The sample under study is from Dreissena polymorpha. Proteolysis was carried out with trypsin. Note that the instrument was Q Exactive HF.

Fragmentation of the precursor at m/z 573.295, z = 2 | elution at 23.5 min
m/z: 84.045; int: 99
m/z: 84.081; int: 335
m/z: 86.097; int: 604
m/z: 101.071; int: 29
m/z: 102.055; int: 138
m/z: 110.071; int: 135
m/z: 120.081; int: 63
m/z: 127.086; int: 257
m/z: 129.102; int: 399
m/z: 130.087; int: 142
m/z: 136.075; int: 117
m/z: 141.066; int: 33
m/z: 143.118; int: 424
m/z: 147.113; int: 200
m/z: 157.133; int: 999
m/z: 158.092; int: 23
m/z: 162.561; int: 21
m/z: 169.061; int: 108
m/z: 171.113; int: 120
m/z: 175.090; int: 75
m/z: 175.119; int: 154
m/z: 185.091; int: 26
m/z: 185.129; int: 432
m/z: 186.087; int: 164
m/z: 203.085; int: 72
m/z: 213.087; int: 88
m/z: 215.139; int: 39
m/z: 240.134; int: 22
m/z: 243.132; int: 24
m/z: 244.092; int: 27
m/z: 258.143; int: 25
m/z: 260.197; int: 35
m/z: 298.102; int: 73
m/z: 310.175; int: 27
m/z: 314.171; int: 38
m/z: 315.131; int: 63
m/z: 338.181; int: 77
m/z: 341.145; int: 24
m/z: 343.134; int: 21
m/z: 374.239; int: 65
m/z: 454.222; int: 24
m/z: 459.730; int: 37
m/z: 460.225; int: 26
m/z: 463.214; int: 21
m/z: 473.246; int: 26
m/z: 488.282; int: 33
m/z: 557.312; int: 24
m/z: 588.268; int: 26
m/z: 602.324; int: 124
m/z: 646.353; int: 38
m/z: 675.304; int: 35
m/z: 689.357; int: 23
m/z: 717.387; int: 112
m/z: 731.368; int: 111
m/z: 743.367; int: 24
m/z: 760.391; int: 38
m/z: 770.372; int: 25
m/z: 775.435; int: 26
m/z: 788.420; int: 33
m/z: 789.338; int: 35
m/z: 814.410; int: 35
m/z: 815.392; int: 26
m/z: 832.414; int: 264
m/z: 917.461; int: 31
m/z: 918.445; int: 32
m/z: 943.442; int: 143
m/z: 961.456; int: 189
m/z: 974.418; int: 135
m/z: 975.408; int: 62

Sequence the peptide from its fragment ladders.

Neutral mass 1144.575 Da (precursor m/z 573.295, 2+).

y ladder from the C-terminus, baseline water + proton = 19.018:
y1 147.113: +128.095 = K
y2 260.197: +113.084 = L/I
y3 374.239: +114.042 = N
y4 488.282: +114.043 = N
y5 602.324: +114.042 = N
y6 731.368: +129.044 = E
y7 832.414: +101.046 = T
y8 961.456: +129.042 = E
From: last y ion; to: whole peptide (MH+); difference: 184.13 = possibly A + L/I

Beginning at a proton (1.007), read the b ions from the N-terminus:
b2 185.129: +184.122 = possibly A + L/I
b3 314.171: +129.042 = E

What the steps support is <184.122>ETENNNLK; they leave the rest open. Any L could be I.

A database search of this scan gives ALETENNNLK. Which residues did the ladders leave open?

AL weighs 184.121, for the gap of 184.122.
Peptide mass: 1144.572 Da (calculated).

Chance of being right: 99%
Peak annotations: imm E-18 at 84.045, imm K-17 at 84.081, imm L/I at 86.097, imm E at 102.055, y1-18 at 129.102, y1-17 at 130.087, y1 at 147.113, a2 at 157.133, b2 at 185.129, internal LE-28 at 215.139, internal LE at 243.132, internal EN at 244.092, y2 at 260.197, b3 at 314.171, internal NNN at 343.134, y3 at 374.239, y4 at 488.282, y5 at 602.324, y6 at 731.368, y7-18 at 814.410, y7-17 at 815.392, y7 at 832.414, y8-18 at 943.442, y8 at 961.456